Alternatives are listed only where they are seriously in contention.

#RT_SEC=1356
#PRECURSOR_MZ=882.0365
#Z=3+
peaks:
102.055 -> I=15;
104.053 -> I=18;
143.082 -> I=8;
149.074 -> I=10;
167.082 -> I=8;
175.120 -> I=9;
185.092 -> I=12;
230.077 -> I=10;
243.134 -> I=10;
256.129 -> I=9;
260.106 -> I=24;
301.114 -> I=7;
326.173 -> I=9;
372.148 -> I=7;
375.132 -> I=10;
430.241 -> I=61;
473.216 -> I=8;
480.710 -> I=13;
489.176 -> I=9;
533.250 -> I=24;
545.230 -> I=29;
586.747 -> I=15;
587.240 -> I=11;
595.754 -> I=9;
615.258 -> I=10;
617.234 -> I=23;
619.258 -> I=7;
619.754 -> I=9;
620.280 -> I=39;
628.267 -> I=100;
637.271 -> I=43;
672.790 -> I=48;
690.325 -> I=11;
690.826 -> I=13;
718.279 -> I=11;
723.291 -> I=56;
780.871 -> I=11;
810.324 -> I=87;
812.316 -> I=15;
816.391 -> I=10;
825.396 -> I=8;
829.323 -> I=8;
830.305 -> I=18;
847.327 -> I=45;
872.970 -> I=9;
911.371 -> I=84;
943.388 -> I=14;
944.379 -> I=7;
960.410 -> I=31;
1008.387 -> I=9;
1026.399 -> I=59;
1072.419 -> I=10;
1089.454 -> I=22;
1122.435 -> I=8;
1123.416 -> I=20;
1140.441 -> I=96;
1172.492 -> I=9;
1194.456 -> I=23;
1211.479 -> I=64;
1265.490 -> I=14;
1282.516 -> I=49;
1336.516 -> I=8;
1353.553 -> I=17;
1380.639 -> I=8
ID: MQDNQTELETTAAANDTSCSCPSAR
Match confidence: confident
Not ruled out: none found
Chemical formula: C101H166N32O45S3; Calculated monoisotopic mass: 2643.0847 Da; Explained intensity: 71%; From protein: DUF883 domain-containing protein (Amuc_0162, B2ULW2)
Fragment ions: y1+ = 175.120, y4+ = 430.241, y5+ = 533.250, y6+ = 620.280, y7+ = 723.291, y8+ = 810.324, y9+ = 911.371, y10+ = 1026.399, y11+ = 1140.441, y12+ = 1211.479, y13+ = 1282.516, y14+ = 1353.553, b2+ = 260.106, b3+ = 375.132, b4+ = 489.176, b5+ = 617.234, b6+ = 718.279, b7+ = 847.327, b8+ = 960.410, b9+ = 1089.454, y10-H2O+ = 1008.387, y11-H2O+ = 1122.435, y11-NH3+ = 1123.416, y12-NH3+ = 1194.456, y13-NH3+ = 1265.490, y14-NH3+ = 1336.516, b7-NH3+ = 830.305, b8-NH3+ = 943.388, b9-NH3+ = 1072.419, b10-H2O+ = 1172.492, internal AA = 143.082, internal PS-H2O = 167.082, internal PS = 185.092, internal DN = 230.077, internal EL = 243.134, internal PSA = 256.129, internal AND = 301.114, imm(E) = 102.055, imm(M) = 104.053

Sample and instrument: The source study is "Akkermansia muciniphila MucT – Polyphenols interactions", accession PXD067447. Taxonomy: Akkermansia muciniphila ATCC BAA-835. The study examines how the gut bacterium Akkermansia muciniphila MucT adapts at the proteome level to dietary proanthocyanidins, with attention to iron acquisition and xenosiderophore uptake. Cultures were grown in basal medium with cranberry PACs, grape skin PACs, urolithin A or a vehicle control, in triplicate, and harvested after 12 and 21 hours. The sample: strain: MucT (ATCC BAA-835); material: cells; medium: basal medium; treatment: vehicle control; time: 21 h. Peptides were generated by digestion with trypsin. Mass spectrometer: Orbitrap Exploris 480. Fragmentation method: HCD.